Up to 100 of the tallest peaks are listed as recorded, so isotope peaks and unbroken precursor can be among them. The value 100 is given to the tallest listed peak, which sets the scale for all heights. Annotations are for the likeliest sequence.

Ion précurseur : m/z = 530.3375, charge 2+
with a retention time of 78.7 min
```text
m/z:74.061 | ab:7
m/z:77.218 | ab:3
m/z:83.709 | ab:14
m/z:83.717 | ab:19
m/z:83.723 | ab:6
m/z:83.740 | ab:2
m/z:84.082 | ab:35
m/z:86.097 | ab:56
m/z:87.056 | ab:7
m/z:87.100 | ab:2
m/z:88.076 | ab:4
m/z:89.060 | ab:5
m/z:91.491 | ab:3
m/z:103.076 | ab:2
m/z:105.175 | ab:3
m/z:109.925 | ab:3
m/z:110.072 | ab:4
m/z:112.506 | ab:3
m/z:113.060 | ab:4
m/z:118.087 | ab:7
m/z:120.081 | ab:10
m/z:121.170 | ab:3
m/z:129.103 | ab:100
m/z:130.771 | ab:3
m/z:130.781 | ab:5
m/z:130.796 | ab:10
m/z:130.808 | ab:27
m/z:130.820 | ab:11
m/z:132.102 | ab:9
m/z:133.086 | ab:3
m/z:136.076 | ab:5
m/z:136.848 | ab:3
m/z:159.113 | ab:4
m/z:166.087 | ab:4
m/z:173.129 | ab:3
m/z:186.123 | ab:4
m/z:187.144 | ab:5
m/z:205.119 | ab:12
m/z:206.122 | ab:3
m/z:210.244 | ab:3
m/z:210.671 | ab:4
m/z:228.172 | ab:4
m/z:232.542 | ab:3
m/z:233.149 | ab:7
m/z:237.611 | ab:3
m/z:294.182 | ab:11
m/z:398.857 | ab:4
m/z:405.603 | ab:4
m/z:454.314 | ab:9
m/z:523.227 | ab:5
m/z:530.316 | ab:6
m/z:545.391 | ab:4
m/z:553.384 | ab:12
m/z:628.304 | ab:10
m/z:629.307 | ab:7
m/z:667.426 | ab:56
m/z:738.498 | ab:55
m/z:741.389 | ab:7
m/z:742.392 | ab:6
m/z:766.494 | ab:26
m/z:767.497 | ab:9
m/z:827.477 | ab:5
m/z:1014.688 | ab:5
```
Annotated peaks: Imm-K-NH3 (84.082); Imm-L/I (86.097); Imm-N (87.056); Imm-L/I isotope (87.100); Imm-F (120.081); y1 (166.087); y2 (294.182); b4 (454.314); b5 (553.384); b6 (667.426); a7 (738.498); b7 (766.494); b7 isotope (767.497)
Candidates, best first:
1. RALLVNVKF (confidence 0.98)
Chemical formula: C50H86N14O11 | Intensity explained: 43% | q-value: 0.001 | Organism: Homo sapiens

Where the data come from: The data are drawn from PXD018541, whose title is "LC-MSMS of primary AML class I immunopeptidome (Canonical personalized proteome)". Sample species: Homo sapiens. Sample details: material: leukemic blasts; clinical group: acute myeloid leukemia; extract: MHC class I peptides. Note that the peptides were measured with no protease digestion. Instrument: Q Exactive HF.